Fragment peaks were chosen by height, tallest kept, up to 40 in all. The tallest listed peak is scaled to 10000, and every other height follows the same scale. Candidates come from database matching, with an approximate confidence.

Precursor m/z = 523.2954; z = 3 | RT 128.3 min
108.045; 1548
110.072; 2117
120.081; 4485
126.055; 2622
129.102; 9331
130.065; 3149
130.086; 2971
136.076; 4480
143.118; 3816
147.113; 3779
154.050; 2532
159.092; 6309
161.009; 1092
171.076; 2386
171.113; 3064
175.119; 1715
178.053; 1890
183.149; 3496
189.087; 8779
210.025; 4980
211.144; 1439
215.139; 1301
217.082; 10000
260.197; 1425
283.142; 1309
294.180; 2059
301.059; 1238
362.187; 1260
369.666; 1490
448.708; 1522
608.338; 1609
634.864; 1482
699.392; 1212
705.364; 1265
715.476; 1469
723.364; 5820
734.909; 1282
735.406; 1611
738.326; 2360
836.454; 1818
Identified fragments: 147.113 is y1 +K, 260.197 is y2 +L, 715.476 is y7, 634.864 is y11^2+, 699.392 is y12^2+ +E, 734.909 is y13^2+ +A, 171.113 is b2 +VA, 129.102 is y1-18, 130.086 is y1-17, 143.118 is a2, 120.081 is imm F, 136.076 is imm Y, 735.406 is y13^2+ 13C
Call: VAEYFDKAVTIALK
Reliability: fairly high
Mods: none
Chemical formula: C74H118N16O21
Precursor mass error: -0.9 ppm
Matched intensity: 34%
Bond coverage: 6 of 13
Stretches of unproven order: Y4-K7, A8-A12

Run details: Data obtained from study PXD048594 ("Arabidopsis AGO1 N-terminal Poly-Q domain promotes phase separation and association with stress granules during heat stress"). Species sampled: Arabidopsis thaliana. The sample: material: seedlings, GFP immunoprecipitate. Protease: trypsin. Measurements were performed with Q Exactive Plus as the instrument.